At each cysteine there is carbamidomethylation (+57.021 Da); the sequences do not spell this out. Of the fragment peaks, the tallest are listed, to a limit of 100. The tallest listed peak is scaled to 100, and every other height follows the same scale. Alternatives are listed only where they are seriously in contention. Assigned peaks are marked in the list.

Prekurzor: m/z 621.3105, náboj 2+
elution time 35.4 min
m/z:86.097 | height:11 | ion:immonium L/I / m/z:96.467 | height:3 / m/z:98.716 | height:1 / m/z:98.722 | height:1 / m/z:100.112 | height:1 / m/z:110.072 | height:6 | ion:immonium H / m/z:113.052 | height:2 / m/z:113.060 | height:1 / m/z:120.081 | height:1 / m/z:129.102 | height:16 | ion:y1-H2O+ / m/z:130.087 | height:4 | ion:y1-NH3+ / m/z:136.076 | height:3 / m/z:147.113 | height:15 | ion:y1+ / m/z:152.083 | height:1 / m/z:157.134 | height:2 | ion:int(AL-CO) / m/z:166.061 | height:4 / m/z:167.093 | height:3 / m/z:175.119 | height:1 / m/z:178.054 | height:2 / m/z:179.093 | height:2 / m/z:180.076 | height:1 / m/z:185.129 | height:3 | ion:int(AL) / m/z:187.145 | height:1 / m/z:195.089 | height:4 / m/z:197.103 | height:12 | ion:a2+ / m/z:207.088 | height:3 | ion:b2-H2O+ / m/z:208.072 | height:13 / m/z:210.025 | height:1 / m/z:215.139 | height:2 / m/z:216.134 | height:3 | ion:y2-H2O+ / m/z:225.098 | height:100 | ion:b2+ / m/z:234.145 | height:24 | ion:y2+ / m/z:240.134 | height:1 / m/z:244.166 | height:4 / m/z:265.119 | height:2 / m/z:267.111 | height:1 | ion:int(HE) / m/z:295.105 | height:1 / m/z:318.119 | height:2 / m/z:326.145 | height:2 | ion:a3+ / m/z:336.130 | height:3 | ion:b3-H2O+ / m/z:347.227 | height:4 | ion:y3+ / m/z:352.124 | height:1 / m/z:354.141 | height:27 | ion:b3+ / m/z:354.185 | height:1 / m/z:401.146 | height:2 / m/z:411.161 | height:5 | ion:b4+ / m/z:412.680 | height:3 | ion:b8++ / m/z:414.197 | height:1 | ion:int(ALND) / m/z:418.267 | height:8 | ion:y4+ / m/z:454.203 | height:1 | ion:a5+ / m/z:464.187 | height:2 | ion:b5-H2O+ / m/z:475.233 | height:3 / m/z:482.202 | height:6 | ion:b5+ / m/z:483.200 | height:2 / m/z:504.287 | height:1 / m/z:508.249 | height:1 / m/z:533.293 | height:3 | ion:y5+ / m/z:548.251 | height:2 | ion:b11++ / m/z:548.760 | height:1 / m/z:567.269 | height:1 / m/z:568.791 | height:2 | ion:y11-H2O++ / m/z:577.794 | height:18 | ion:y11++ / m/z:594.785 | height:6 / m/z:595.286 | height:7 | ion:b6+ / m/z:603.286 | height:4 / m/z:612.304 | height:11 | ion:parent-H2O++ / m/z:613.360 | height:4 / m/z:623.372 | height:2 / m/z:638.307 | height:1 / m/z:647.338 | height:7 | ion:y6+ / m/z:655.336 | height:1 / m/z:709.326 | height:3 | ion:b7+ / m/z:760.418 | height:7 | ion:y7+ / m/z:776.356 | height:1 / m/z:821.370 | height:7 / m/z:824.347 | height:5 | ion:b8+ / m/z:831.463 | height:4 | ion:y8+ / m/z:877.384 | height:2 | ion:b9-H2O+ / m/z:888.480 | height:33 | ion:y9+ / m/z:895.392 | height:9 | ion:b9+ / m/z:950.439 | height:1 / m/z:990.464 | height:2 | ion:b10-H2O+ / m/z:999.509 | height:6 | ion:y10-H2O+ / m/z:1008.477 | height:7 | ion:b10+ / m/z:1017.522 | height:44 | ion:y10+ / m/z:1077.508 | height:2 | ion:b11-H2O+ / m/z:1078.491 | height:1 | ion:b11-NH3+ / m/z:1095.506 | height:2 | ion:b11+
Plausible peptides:
1) SHEGALNDALSK (99%)
Modifications: none; Calculated monoisotopic mass: 1240.6048 Da; Error: +1.3 ppm; Matched intensity: 81%; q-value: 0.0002; Source protein: ATP synthase peripheral stalk subunit OSCP, mitochondrial (WBGene00106410, A0A454XIA8); Position in protein: 147-158; Species: Pristionchus pacificus; Observed mass: 1240.606 Da; Order not fixed by the main ion series: none

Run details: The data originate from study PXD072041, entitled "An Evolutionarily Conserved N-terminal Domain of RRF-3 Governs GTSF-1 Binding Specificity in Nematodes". Species listed for the study: Caenorhabditis briggsae and Pristionchus pacificus. Recorded for this sample: material: whole animals (gravid adults); genotype: wild type; treatment: IgG control (rabbit IgG); time: adult; extract: immunoprecipitation. Digested with trypsin. These are HCD spectra acquired on Q Exactive Plus.